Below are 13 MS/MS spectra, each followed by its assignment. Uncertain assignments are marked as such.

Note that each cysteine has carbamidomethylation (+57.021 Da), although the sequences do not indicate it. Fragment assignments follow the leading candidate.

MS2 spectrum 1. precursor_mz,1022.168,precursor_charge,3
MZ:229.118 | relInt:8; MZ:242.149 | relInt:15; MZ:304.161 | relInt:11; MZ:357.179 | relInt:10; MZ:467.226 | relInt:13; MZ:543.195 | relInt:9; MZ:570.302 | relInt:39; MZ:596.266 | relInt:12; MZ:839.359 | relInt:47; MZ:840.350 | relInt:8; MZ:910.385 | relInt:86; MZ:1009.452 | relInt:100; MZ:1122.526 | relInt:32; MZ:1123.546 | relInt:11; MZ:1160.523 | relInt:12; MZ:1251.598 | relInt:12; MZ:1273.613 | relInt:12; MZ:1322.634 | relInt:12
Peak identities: 304.161 [y2 +ER]; 467.226 [y3 +Y]; 596.266 [y4 +E]; 839.359 [y6 +NE]; 910.385 [y7 +A]; 1009.452 [y8 +V]; 1122.526 [y9 +I]; 1251.598 [y10 +E]; 1322.634 [y11 +A]; 570.302 [b5]; 1160.523 [b10]; 1273.613 [b11 +I]; 229.118 [int VE]; 242.149 [int IQ]; 357.179 [int QVE]
Peptide matches:
* LRGQDPNSEYIQVELAEIVANEEYER: very likely, 90%
Mods: none
Measured neutral mass: 3063.482 Da

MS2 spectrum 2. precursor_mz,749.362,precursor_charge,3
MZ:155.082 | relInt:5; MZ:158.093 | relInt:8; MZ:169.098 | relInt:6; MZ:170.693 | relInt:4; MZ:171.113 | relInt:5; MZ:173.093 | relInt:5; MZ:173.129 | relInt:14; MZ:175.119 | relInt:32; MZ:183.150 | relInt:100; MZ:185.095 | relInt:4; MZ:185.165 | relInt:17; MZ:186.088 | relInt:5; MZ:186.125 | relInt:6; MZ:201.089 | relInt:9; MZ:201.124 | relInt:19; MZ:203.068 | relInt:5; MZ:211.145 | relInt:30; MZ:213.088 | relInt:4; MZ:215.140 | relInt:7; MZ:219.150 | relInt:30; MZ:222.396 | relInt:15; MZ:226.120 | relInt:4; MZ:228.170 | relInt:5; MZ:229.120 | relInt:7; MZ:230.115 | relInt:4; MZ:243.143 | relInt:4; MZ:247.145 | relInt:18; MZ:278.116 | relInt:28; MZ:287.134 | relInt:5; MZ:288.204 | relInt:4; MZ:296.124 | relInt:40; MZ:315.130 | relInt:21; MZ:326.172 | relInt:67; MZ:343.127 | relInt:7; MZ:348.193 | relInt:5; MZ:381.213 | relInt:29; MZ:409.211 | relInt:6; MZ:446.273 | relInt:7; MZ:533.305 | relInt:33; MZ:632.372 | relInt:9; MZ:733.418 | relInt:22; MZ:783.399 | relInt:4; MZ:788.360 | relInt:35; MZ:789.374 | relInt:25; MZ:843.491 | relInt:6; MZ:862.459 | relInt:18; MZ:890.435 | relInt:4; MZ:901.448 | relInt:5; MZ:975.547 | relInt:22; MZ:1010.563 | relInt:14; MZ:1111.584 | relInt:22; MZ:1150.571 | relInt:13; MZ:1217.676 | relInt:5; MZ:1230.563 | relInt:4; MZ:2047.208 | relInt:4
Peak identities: 175.119 [y1 +R]; 288.204 [y2 +I]; 446.273 [y4 +GT]; 533.305 [y5 +S]; 632.372 [y6 +V]; 733.418 [y7 +T]; 862.459 [y8 +E]; 975.547 [y9 +L]; 1217.676 [y12 +GGK]; 296.124 [b3 +(pyro)-QSP]; 409.211 [b4 +I]; 158.093 [y1-NH3]; 186.125 [y3-H2O 2+]; 278.116 [b3-H2O]; 381.213 [a4]; 326.172 [int PID]
Peptide matches:
* (pyro)-QSPIDSSSDEGGKLETVSGTIR: near certain, 99%
Mods: cyclisation to pyroglutamate on the N-terminus
Measured neutral mass: 2245.064 Da

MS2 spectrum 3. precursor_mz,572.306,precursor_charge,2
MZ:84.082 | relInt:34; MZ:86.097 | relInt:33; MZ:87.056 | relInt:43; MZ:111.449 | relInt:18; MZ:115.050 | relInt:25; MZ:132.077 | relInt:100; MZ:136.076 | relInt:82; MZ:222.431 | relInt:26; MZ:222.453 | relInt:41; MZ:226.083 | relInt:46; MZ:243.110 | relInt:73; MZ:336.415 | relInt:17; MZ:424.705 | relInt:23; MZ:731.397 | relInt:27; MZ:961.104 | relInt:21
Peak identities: 731.397 [y6]; 243.110 [b2 +NQ]; 226.083 [b2-NH3]; 87.056 [a1]; 84.082 [immonium K-NH3]; 86.097 [immonium L/I]
Peptide matches:
* NQAVVNEIEK: toss-up, 60%
Measured neutral mass: 1142.597 Da

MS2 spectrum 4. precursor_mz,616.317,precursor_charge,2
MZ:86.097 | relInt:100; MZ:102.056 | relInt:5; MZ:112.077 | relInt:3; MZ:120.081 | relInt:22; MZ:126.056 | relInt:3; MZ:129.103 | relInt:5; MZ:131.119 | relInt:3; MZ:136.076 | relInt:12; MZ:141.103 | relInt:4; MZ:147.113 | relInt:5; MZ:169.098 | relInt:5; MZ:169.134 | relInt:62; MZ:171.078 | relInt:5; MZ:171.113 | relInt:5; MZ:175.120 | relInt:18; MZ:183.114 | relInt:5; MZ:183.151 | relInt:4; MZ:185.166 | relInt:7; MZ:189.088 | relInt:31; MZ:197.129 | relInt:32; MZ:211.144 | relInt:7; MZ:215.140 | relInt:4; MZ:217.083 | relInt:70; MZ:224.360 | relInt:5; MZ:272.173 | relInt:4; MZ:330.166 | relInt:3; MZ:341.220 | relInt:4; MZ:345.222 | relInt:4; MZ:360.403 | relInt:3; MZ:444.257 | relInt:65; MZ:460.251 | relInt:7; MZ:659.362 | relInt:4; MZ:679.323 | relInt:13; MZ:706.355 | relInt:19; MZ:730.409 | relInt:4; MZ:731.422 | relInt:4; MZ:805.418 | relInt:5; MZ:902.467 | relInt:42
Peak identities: 175.120 [y1 +R]; 444.257 [y4 +PTA]; 706.355 [y6 +FD]; 805.418 [y7 +V]; 902.467 [y8 +P]; 217.083 [b2 +SE]; 330.166 [b3 +L]; 189.088 [a2]; 169.134 [int PV-CO]; 183.151 [int LP-CO]; 197.129 [int PV]; 211.144 [int LP]; 86.097 [immonium L/I]; 102.056 [immonium E]; 120.081 [immonium F]
Peptide matches:
* SELPVFDPTAR: near certain, 99%
Mods: none
Measured neutral mass: 1230.619 Da

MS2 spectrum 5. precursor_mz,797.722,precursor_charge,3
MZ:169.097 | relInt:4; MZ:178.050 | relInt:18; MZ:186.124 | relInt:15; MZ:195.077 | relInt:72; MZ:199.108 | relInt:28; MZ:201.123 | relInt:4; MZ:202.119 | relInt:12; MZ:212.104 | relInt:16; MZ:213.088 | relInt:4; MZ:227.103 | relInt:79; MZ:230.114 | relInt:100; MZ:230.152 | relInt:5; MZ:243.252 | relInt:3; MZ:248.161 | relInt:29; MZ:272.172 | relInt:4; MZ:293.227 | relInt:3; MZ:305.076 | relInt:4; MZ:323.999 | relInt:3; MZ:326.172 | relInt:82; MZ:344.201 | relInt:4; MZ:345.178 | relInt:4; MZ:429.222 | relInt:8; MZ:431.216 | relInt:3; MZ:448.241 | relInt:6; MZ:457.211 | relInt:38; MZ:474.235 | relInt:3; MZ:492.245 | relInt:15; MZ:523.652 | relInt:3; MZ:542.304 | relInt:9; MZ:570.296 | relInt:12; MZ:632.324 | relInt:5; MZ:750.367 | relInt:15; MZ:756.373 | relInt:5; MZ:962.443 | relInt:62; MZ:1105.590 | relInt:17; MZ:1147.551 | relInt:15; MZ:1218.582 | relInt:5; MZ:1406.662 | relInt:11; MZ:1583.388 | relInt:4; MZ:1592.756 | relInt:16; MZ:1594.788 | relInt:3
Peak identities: 248.161 [y2 +TK]; 448.241 [y4 +AE]; 750.367 [y7 +SSQ]; 962.443 [y9 +PD]; 1147.551 [y11 +GK]; 1218.582 [y12 +A]; 1406.662 [y14 +TS]; 1592.756 [y15 +W]; 230.114 [b2 +TQ]; 230.152 [y2-H2O]; 431.216 [y4-NH3]; 212.104 [b2-H2O]; 213.088 [b2-NH3]; 202.119 [a2]; 326.172 [int PEV]; 344.201 [int VMI]; 457.211 [int PEVM]; 570.296 [int PEVMI]; 756.373 [int PEVMIW]
Peptide matches:
* TQPEVMIWTSAGKPDSSQAETK: very likely, 90%
Mods: none
Measured neutral mass: 2390.144 Da

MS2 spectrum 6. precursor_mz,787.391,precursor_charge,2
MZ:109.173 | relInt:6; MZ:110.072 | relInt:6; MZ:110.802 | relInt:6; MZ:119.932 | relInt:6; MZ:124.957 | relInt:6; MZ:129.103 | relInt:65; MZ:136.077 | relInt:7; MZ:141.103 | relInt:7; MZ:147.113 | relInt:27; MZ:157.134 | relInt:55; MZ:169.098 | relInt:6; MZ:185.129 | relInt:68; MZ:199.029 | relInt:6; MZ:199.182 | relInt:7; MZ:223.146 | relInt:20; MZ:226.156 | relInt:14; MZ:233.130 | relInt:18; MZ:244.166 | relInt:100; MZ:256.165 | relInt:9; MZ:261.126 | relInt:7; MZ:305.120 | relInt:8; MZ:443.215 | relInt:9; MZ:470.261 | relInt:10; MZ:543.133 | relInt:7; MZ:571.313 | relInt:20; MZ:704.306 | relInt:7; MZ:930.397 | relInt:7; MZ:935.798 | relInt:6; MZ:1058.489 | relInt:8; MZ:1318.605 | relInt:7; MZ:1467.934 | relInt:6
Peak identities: 147.113 [y1 +K]; 244.166 [y2 +P]; 470.261 [y4 +PE]; 571.313 [y5 +T]; 930.397 [y8 +EDD]; 1058.489 [y9 +K]; 1318.605 [y11 +PY]; 185.129 [b2 +AL]; 256.165 [b3 +A]; 129.103 [y1-H2O]; 226.156 [y2-H2O]; 157.134 [a2]; 141.103 [int AP-CO]; 169.098 [int AP]; 233.130 [int PY-CO]; 261.126 [int PY]; 136.077 [immonium Y]
Peptide matches:
* ALAPYKEDDTPEPK: near certain, 99%
Mods: none
Measured neutral mass: 1572.767 Da

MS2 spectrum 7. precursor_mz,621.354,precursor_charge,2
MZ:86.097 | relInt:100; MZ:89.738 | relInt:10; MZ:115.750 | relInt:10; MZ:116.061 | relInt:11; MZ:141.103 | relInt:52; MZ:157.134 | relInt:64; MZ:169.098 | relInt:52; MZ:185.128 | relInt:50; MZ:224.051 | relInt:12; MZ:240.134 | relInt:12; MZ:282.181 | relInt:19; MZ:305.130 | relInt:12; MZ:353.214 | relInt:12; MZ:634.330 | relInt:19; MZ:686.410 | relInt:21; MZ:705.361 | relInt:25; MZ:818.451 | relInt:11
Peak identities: 634.330 [y5]; 705.361 [y6 +A]; 818.451 [y7 +L]; 185.128 [b2 +AI]; 353.214 [b4 +AP]; 157.134 [a2]; 141.103 [int AP-CO]; 169.098 [int AP]; 240.134 [int APA]; 282.181 [int IAP]; 86.097 [immonium L/I]
Peptide matches:
* AIAPALAYAQPR: very likely, 90%
Mods: none
Measured neutral mass: 1240.693 Da

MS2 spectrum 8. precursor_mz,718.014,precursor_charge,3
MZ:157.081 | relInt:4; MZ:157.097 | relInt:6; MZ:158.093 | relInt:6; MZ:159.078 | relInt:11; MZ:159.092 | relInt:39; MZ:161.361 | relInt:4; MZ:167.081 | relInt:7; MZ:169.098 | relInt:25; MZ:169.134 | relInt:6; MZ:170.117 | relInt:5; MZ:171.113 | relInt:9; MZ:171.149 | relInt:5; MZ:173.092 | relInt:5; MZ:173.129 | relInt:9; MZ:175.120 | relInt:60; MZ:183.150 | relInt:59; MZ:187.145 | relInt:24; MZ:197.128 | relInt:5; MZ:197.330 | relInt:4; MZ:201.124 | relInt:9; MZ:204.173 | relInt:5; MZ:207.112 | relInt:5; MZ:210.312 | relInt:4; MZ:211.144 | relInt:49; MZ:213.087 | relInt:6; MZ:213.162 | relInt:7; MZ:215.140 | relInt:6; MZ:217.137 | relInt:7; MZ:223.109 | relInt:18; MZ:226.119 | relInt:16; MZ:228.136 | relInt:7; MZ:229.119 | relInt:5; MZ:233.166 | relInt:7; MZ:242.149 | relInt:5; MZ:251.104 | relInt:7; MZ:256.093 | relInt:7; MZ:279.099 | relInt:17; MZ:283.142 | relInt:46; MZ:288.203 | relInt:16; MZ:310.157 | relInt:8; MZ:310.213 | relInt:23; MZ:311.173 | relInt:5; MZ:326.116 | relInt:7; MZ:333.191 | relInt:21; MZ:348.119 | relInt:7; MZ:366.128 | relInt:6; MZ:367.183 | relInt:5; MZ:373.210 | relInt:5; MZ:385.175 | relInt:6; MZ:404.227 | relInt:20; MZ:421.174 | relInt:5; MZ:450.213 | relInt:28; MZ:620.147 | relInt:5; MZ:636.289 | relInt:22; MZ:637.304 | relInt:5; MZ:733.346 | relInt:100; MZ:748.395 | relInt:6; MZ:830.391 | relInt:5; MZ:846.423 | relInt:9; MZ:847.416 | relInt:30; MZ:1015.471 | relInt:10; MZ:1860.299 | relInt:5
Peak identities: 175.120 [y1 +R]; 450.213 [y4 +GSM]; 636.289 [y5 +W]; 733.346 [y6 +P]; 367.183 [y6 2+]; 1015.471 [y9 +PAN]; 157.097 [b2 +VG]; 158.093 [y1-NH3]; 846.423 [b9-H2O]; 283.142 [int PAN]; 373.210 [int GTTL]; 385.175 [int TDPA]; 421.174 [int FGTD]; 159.092 [immonium W]
Peptide matches:
* VGTSGTTLFGTDPANPWGSMR: very likely, 90%
Mods: none
Measured neutral mass: 2151.020 Da

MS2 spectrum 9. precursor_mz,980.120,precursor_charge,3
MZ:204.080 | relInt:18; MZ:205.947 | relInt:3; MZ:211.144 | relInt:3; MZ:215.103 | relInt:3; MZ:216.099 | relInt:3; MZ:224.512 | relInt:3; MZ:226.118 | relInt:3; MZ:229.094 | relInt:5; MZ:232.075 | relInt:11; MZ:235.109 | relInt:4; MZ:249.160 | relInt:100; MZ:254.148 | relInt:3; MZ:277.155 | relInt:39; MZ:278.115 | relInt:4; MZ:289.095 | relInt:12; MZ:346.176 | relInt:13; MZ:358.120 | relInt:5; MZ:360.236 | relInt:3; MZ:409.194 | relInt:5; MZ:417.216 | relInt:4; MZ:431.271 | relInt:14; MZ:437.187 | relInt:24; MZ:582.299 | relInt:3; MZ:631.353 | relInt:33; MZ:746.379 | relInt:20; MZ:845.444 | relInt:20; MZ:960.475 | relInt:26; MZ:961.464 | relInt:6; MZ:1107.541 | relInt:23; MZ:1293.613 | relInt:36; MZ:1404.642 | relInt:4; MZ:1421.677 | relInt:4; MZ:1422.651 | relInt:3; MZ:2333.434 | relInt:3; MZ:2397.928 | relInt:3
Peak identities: 360.236 [y3 +GKR]; 431.271 [y4 +A]; 631.353 [y6 +AE]; 746.379 [y7 +D]; 845.444 [y8 +V]; 960.475 [y9 +D]; 1107.541 [y10 +F]; 1293.613 [y11 +W]; 1421.677 [y12 +Q]; 277.155 [b2 +YL]; 437.187 [b3 +C]; 1404.642 [y12-NH3]; 249.160 [a2]; 409.194 [a3]; 204.080 [int CA-CO]; 215.103 [int VD]; 216.099 [int AGS]; 229.094 [int NN]; 232.075 [int CA]; 278.115 [int YN]; 289.095 [int CAG]
Peptide matches:
* YLCAGSVDFYNNLQWFDVDAEAGKR: very likely, 90%
Mods: only the fixed ones
Measured neutral mass: 2937.338 Da

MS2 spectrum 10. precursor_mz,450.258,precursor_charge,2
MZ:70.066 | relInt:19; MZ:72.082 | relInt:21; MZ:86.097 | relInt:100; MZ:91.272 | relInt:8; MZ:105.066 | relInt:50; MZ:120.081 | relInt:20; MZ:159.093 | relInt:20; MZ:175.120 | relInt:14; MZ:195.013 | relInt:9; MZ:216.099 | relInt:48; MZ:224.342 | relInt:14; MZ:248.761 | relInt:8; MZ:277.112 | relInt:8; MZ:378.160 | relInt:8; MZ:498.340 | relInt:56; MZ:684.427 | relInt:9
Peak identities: 175.120 [y1 +R]; 498.340 [y4 +PIL]; 684.427 [y5 +W]; 216.099 [b2 +SQ]; 70.066 [immonium P]; 86.097 [immonium L/I]; 159.093 [immonium W]
Peptide matches:
* SQWPILR: very likely, 95%
Mods: none
Measured neutral mass: 898.501 Da

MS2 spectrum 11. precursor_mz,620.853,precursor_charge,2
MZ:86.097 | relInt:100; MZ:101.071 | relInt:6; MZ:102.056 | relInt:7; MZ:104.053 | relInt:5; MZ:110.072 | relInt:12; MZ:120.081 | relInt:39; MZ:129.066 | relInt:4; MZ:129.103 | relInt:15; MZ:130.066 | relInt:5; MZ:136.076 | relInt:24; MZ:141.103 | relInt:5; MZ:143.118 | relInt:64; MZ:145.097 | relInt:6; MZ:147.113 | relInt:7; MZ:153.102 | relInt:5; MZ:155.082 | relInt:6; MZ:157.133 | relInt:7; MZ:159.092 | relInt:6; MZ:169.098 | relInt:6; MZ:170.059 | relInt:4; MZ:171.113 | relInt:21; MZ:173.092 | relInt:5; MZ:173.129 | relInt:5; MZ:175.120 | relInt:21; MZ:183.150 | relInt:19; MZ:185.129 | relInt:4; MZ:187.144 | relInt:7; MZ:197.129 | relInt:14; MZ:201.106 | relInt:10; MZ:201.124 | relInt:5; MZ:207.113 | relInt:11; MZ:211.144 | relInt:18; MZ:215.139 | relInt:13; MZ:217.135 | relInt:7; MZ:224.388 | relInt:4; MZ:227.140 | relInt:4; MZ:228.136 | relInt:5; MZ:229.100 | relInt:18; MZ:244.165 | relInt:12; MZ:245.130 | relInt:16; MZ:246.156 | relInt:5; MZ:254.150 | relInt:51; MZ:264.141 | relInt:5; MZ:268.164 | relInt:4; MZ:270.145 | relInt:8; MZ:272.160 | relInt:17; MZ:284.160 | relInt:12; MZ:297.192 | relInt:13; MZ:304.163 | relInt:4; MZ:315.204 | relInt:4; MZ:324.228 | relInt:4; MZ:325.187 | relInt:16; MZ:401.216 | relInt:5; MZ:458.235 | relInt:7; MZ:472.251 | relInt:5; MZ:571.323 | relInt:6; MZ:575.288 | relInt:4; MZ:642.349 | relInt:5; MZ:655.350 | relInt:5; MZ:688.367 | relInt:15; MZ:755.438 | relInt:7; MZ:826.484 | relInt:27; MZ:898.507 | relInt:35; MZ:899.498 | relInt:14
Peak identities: 147.113 [y1 +K]; 244.165 [y2 +P]; 315.204 [y3 +A]; 575.288 [y5 +ME]; 688.367 [y6 +L]; 898.507 [y8 +PI]; 171.113 [b2 +GI]; 272.160 [b3 +T]; 129.103 [y1-H2O]; 227.140 [y2-NH3]; 297.192 [y3-H2O]; 153.102 [b2-H2O]; 254.150 [b3-H2O]; 325.187 [b4-H2O]; 143.118 [a2]; 141.103 [int AP-CO]; 145.097 [int TA-CO]; 155.082 [int TA-H2O]; 169.098 [int AP]; 173.092 [int TA]; 183.150 [int PI-CO]; 187.144 [int IT-CO]; 197.129 [int IT-H2O]; 211.144 [int PI]; 215.139 [int IT]; 245.130 [int LM]; 270.145 [int TAP]; 324.228 [int PIL]; 655.350 [int PILMEA]; 86.097 [immonium L/I]; 102.056 [immonium E]; 104.053 [immonium M]
Peptide matches:
* GITAPILMEAPK: near certain, 99%
Mods: none
Measured neutral mass: 1239.691 Da

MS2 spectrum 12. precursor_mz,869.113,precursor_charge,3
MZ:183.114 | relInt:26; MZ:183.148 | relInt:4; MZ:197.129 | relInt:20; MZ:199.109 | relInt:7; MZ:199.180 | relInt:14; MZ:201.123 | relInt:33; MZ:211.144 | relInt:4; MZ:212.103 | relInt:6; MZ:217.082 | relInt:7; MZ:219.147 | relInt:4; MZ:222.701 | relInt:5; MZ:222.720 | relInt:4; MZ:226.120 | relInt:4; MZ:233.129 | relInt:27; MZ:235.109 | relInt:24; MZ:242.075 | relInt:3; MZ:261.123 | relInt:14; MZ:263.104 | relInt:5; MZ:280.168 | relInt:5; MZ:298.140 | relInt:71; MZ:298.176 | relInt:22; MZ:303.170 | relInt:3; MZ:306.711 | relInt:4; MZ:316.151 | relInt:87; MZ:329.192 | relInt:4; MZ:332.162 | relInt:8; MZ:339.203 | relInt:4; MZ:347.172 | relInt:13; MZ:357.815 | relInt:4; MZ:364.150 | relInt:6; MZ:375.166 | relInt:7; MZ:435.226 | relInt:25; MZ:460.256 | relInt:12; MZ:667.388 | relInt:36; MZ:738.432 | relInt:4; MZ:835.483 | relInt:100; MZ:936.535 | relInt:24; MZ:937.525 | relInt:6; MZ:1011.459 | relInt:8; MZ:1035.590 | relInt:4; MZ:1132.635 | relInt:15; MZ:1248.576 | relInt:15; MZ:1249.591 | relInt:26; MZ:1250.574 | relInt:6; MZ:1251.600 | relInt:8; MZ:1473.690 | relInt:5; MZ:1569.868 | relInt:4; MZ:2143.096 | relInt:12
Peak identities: 329.192 [y3 +GPR]; 667.388 [y6 +PIQ]; 738.432 [y7 +A]; 835.483 [y8 +P]; 936.535 [y9 +T]; 1035.590 [y10 +V]; 1132.635 [y11 +P]; 2143.096 [y20]; 201.123 [b2 +VT]; 316.151 [b3 +D]; 1473.690 [b13]; 460.256 [y9-NH3 2+]; 183.114 [b2-H2O]; 298.140 [b3-H2O]; 183.148 [int LP-CO]; 197.129 [int PV]; 199.109 [int PT]; 211.144 [int LP]; 217.082 [int TD]; 235.109 [int DF-CO]; 263.104 [int DF]; 280.168 [int PSL-H2O]; 298.176 [int PSL]; 339.203 [int PIQ]; 364.150 [int TDF]
Peptide matches:
* VTDFPTEDDRPSLPVTPAPIQGPR: very likely, 90%
Mods: none
Measured neutral mass: 2604.317 Da

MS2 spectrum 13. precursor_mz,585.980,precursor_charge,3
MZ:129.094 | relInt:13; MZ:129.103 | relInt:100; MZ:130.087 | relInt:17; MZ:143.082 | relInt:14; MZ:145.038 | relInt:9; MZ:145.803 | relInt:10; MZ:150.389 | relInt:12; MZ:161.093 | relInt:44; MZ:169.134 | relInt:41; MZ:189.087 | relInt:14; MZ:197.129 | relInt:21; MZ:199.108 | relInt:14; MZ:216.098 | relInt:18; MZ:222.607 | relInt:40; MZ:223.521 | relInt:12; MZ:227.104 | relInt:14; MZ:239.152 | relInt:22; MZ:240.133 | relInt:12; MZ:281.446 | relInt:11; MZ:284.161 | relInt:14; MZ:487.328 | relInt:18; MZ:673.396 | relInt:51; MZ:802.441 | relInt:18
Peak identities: 487.328 [y4]; 673.396 [y6 +GE]; 802.441 [y7 +E]; 189.087 [b2 +TS]; 129.103 [y1-H2O]; 130.087 [y1-NH3]; 161.093 [a2]; 284.161 [int PVS]
Peptide matches:
* TSQKPVSPEEGEALRK: very likely, 90%
Mods: none
Measured neutral mass: 1754.918 Da

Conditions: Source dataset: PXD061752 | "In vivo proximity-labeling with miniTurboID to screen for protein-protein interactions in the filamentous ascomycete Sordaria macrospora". Taxonomy: Sordaria macrospora. Protein digestion was performed with trypsin. Instrument of acquisition: Q Exactive HF. The software merged each recognised isotope cluster into one peak at charge 1.